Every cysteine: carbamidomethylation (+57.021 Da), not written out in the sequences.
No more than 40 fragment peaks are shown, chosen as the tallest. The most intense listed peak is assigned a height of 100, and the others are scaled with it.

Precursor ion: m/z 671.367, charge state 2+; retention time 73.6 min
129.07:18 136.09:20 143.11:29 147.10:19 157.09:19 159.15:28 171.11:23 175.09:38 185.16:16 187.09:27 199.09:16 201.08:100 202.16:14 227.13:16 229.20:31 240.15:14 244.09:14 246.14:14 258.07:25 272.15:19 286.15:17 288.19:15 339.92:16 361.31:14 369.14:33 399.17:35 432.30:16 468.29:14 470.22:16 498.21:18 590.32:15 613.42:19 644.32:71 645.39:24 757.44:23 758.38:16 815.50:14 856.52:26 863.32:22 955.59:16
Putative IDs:
- DIGTVVLPDADVK 0.99
PTMs: none
Monoisotopic mass: 1340.7187 Da
Observed mass: 1340.719 Da
Order not shown by the fragments: D1-I2, P8-D9
Ions assigned:
mz,ion
129.07,y1-H2O+
147.10,y1+
201.08,a2+
229.20,b2+
246.14,y2+
258.07,a3+
286.15,b3+
361.31,y3+
369.14,b4-H2O+
432.30,y4+
468.29,b5-H2O+
644.32,y6+
645.39,y6+ iso1
757.44,y7+
856.52,y8+
955.59,y9+

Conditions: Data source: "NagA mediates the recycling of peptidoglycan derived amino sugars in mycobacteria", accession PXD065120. The sample is from Mycolicibacterium smegmatis. Recorded for this sample: material: whole cells; medium: Middlebrook 7H9; time: mid-exponential phase (OD600 0.8); genotype: nagA deletion mutant. The proteins were cleaved with trypsin. What were the spectra measured on? Orbitrap Fusion. Fragments were measured at unit resolution, so match them within 0.5 m/z.